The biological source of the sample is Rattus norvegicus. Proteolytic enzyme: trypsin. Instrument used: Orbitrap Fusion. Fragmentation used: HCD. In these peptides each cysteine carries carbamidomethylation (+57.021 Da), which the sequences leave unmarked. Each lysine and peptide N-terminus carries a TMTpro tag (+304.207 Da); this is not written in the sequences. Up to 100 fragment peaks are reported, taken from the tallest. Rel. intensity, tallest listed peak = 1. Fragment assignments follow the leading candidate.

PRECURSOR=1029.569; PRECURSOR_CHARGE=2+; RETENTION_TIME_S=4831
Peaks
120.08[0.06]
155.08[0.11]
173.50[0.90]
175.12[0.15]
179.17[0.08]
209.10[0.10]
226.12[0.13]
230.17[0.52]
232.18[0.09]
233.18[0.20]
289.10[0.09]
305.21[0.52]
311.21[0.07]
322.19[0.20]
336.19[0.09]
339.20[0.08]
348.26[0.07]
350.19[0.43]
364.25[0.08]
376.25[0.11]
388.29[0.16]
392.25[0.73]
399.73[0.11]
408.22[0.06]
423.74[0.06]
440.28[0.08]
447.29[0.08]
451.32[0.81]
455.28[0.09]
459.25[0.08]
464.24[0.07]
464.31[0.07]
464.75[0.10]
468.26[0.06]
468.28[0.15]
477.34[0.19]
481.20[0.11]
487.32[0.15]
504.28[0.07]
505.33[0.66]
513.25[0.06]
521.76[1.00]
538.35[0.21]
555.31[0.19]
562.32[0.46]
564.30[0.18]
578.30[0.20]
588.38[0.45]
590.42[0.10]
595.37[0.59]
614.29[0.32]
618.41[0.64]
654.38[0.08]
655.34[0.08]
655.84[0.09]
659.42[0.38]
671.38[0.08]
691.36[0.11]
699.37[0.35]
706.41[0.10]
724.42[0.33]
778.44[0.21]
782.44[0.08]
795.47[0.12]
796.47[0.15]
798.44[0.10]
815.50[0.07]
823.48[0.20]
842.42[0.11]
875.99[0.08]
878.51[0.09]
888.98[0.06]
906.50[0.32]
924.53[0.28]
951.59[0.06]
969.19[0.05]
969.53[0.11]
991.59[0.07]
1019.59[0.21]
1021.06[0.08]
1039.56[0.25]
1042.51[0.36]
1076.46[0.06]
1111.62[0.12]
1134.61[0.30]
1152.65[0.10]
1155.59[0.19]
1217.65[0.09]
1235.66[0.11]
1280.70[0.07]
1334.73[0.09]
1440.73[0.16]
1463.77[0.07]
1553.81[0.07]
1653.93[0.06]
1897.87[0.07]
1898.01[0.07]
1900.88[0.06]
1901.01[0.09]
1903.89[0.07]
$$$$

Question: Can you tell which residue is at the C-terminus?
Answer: Lysine (K)

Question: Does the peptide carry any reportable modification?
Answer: No modifications to list.

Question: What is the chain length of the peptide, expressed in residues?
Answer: 13 residues.

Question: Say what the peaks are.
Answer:
451.32: y1
538.35: y2
595.37: y3
724.42: y4
823.48: y5
924.53: y6
1039.56: y7
1152.65: y8
1280.70: y9
1440.73: y10
1553.81: y11
392.25: b1
505.33: b2
618.41: b3
778.44: b4
906.50: b5
1019.59: b6
1134.61: b7
1235.66: b8
1334.73: b9
1463.77: b10
706.41: y4-H2O
487.32: b2-H2O
1217.65: b8-H2O
364.25: a1
477.34: a2
590.42: a3
878.51: a5
991.59: a6
1021.06: precursor-NH3++
305.21: tag ion

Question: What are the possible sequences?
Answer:
* SIICQIDTVEGSK	confident, 99%

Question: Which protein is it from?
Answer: Vacuolar protein sorting 13 homolog A (Vps13a, A0A8I5ZVN0), residues 1969 to 1981 (shared; other genes: 1).

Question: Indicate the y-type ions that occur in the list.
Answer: y1, y2, y3, y4, y5, y6, y7, y8, y9, y10 and y11.

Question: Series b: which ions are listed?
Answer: b1, b2, b3, b4, b5, b6, b7, b8, b9 and b10.